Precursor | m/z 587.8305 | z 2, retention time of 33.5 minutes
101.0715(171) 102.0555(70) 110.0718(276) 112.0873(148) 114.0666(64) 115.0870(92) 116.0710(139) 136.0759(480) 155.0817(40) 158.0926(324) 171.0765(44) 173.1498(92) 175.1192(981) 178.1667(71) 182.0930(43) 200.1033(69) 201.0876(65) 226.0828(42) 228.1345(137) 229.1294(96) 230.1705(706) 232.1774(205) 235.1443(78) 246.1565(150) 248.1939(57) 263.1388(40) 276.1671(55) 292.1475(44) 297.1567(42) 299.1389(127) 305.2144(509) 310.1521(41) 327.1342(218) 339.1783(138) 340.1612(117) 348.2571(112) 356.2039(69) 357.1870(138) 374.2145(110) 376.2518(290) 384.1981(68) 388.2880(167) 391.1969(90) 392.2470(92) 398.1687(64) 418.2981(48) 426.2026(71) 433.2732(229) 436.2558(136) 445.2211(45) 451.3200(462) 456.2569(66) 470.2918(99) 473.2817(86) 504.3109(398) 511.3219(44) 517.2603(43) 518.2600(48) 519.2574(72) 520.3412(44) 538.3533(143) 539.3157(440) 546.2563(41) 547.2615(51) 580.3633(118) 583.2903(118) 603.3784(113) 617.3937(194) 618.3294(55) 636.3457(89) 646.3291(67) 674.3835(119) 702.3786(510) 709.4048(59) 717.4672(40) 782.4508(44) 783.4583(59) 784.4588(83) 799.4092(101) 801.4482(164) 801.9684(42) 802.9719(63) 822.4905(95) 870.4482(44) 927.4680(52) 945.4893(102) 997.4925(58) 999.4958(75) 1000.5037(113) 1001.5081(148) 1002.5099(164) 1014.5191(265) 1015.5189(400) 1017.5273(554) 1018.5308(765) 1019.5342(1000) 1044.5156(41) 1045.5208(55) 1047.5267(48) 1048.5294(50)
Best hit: [TMTpro]-AYYVQAR - 99%
Modified residues: a TMTpro tag on the N-terminus | Formula: C48[13C]7H84N12[15N]2O14 | Monoisotopic mass: 1173.6467 Da | Error: -0.2 ppm | Bond coverage: 6 of 6 | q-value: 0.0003 | Source protein: (thale cress) hypothetical protein (At4g39150, A0A384LIF6) | Position in protein: 25-31 | Taxon: Arabidopsis thaliana | Precursor neutral mass: 1173.646 Da
Assigned peaks:
mz,ion
175.1192,y1
246.1565,y2
374.2145,y3
473.2817,y4
636.3457,y5
799.4092,y6
376.2518,b1
539.3157,b2
702.3786,b3
801.4482,b4
158.0926,y1-NH3
229.1294,y2-NH3
356.2039,y3-H2O
357.1870,y3-NH3
456.2569,y4-NH3
348.2571,a1
511.3219,a2
674.3835,a3
391.1969,YVQ internal
426.2026,YYV internal
101.0715,imm Q
112.0873,imm R-NH3
136.0759,imm Y
305.2144,cleaved tag

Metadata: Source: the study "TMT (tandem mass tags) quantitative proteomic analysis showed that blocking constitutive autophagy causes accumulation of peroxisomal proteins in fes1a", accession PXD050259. The analysed material came from Arabidopsis thaliana. Recorded for this sample: material: seedlings; medium: MS solid medium. Protease used: trypsin. Acquisition details: instrument Q Exactive HF, fragmentation HCD.